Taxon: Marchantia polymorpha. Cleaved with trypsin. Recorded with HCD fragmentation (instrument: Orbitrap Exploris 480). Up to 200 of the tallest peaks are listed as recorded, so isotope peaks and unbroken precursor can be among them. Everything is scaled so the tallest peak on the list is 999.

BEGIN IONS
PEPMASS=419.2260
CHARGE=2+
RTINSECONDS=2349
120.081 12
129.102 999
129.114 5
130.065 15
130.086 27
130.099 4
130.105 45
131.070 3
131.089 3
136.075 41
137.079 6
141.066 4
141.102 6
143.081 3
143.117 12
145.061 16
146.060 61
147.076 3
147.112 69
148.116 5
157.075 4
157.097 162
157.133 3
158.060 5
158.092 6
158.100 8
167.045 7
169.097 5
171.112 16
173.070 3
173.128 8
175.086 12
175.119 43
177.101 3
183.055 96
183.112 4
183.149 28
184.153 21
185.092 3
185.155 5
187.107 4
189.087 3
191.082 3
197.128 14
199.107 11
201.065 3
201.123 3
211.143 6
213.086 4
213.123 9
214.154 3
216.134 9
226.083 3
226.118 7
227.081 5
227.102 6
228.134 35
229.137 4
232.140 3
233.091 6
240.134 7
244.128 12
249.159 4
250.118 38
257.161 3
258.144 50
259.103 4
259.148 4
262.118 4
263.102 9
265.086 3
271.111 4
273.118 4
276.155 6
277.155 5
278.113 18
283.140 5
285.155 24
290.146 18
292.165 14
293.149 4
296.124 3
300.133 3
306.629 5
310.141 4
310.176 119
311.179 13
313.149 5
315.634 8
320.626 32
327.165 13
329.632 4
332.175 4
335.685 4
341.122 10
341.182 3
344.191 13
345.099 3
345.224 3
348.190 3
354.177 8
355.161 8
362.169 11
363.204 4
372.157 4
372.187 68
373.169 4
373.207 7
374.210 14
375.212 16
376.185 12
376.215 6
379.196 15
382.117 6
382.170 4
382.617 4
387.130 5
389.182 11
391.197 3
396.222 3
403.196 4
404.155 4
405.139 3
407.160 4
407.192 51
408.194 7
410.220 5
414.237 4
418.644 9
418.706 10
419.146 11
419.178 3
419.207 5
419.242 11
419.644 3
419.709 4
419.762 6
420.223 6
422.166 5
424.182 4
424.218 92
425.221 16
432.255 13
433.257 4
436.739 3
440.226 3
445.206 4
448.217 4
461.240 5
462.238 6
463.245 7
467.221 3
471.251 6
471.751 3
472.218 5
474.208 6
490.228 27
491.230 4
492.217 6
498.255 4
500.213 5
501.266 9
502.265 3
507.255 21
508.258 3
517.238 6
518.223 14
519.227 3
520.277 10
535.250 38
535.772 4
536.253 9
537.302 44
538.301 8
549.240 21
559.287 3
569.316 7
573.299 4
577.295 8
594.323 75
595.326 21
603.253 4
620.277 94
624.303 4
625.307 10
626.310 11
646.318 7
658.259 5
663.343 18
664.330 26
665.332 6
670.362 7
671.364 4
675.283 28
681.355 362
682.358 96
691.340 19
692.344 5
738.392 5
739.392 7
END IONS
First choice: GVSGLNYK, confident
Modified residues: none | Molecular formula: C37H60N10O12 | Calculated monoisotopic mass: 836.4392 Da | Intensity explained: 66% | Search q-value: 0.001 | Observed mass: 836.437 Da | Order taken from the database: G1-V2
Assigned peaks: a2 (129.10), y1-NH3 (130.09), imm(Y) (136.08), imm(Y) isotope (137.08), internal GL-CO (143.12), internal SG (145.06), y1 (147.11), y1 isotope (148.12), b2 (157.10), internal VS-H2O (169.10), internal GL (171.11), internal VS (187.11), a3 (216.13), b3-H2O (226.12), internal LN (228.13), internal LN isotope (229.14), internal SGL-H2O (240.13), b3 (244.13), internal NY-CO (250.12), internal SGL (258.14), internal SGL isotope (259.15), internal NY (278.11), b4-H2O (283.14), internal GLN (285.16), y2-H2O (292.17), y2-NH3 (293.15), y2 (310.18), y2 isotope (311.18), y6-H2O++ (332.18), y6++ (341.18), internal SGLN (372.19), internal LNY (391.20), b5-H2O (396.22), y3-NH3 (407.19), y3-NH3 isotope (408.19), p-H2O++ (410.22), b5 (414.24), y3 (424.22), y3 isotope (425.22), internal GLNY (448.22), y4-NH3 (520.28), y4 (537.30), y4 isotope (538.30), y5-NH3 (577.30), y5 (594.32), y5 isotope (595.33), y6-H2O (663.34), y6-NH3 (664.33), y6-NH3 isotope (665.33), y6 (681.36), y6 isotope (682.36), b7 (691.34), b7 isotope (692.34)